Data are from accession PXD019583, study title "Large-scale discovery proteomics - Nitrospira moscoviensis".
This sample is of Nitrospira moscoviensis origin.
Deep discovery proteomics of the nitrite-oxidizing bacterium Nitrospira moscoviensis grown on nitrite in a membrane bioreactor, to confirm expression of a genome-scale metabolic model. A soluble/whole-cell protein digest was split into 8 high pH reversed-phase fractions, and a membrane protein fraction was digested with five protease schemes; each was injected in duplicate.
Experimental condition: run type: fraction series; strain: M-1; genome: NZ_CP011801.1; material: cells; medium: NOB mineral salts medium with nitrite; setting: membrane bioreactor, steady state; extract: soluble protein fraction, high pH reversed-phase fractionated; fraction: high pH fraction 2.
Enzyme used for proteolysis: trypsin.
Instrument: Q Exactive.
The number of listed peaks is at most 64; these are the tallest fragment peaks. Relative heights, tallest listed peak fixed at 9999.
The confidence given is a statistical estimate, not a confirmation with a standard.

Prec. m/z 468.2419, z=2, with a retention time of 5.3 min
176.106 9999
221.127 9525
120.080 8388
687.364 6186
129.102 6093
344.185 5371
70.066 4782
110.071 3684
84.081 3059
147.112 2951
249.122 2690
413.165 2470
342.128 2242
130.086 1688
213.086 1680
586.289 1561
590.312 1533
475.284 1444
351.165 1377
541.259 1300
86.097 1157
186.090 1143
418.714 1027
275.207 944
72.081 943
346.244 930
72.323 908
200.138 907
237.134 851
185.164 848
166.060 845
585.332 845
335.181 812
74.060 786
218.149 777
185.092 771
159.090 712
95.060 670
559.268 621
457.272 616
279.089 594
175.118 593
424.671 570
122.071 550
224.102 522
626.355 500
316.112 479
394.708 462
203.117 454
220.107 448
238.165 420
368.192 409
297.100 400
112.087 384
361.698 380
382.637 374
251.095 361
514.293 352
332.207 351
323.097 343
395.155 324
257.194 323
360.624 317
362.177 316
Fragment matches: 70.066: Imm-P; 74.060: Imm-T; 84.081: Imm-K-NH3; 120.080: Imm-F; 129.102: y1-H2O; 130.086: y1-NH3; 147.112: y1; 185.092: internal PD-CO; 200.138: internal AK; 213.086: internal PD; 221.127: a2; 249.122: b2; 257.194: y2-H2O; 275.207: y2; 316.112: internal DEA; 335.181: y6-H2O^2; 342.128: internal PDE; 344.185: y6^2; 346.244: y3; 394.708: y7^2; 413.165: internal PDEA; 457.272: y4-H2O; 475.284: y4; 541.259: internal PDEAK; 590.312: y5; 687.364: y6
First choice: FTPDEAKK (0.99)
Modified residues: none; Theoretical neutral mass: 934.4760 Da; Error: -7.2 ppm; Share of listed intensity explained: 65%; Bond coverage: 7 of 7; From protein: Cyanate hydratase (cynS, A0A0K2GAS4); Organism: Nitrospira moscoviensis; Observed mass: 934.469 Da; Order not shown by the fragments: none